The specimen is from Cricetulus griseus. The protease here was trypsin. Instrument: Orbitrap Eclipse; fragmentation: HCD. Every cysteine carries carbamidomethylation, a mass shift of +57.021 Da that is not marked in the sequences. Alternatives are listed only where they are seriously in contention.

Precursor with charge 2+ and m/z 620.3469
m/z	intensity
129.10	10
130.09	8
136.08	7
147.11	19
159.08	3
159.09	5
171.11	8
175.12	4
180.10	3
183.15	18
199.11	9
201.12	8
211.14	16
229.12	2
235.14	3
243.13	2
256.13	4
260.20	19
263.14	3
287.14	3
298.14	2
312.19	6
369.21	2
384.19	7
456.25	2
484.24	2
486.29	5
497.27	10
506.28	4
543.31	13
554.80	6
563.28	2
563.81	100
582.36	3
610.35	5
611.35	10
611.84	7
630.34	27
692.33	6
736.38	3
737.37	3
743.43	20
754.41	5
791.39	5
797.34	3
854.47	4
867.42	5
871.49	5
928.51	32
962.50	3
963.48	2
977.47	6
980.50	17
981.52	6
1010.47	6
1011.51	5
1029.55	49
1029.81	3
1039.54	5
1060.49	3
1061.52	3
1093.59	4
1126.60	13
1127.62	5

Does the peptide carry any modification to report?
No reportable modification.

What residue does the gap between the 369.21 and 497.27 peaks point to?
The residue mass of glutamine (Q) is 128.06, which matches the gap of 128.06.

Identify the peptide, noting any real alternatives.
LPTGQLSGPEIK (prob. 99%)

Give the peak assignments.
- y1-H2O+, 129.10
- y1-NH3+, 130.09
- y1+, 147.11
- internal-TG, 159.08
- internal-PT-CO, 171.11
- a2+, 183.15
- internal-PT, 199.11
- internal-LS, 201.12
- b2+, 211.14
- internal-EI, 243.13
- internal-PTG, 256.13
- y2+, 260.20
- internal-TGQ, 287.14
- b3+, 312.19
- b4+, 369.21
- internal-PTGQ, 384.19
- y9-NH3++, 456.25
- y4+, 486.29
- b5+, 497.27
- y10-H2O++, 506.28
- y5+, 543.31
- y11-H2O++, 554.80
- y11++, 563.81
- a6+, 582.36
- b6+, 610.35
- parent-H2O++, 611.35
- parent-NH3++, 611.84
- y6+, 630.34
- b8-NH3+, 737.37
- y7+, 743.43
- b8+, 754.41
- y8+, 871.49
- y9+, 928.51
- b10-NH3+, 963.48
- b10+, 980.50
- y10+, 1029.55
- b11+, 1093.59
- y11+, 1126.60

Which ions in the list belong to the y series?
y1, y2, y4, y5, y6, y7, y8, y9, y10 and y11.

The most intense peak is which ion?
The signal at m/z 563.81 corresponds to y11++, namely the last 11 residues (PTGQLSGPEIK), charge 2+.

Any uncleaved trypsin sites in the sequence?
The peptide contains none.